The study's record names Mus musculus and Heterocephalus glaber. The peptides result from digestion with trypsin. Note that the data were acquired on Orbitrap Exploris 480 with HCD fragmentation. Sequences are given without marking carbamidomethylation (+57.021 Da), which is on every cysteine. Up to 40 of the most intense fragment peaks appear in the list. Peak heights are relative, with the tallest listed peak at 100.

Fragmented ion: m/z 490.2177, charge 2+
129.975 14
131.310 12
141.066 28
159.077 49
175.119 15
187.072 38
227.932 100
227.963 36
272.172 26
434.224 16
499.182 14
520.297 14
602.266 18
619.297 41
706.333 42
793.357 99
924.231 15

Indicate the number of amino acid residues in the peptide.
Peptide length = 9 residues.

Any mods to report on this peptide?
Nope.

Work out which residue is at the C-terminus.
R = arginine.

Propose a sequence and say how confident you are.
GESSQGMQR - 99%

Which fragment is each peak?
{"175.119": "y1", "434.224": "y3", "619.297": "y5", "706.333": "y6", "793.357": "y7", "187.072": "b2", "602.266": "y5-NH3", "159.077": "a2"}

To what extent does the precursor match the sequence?
The error is +2.0 ppm, given a calculated m/z of 490.2167.

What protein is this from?
OX-2 membrane glycoprotein (Cd200, O54901, Mus musculus), residues 268 to 276.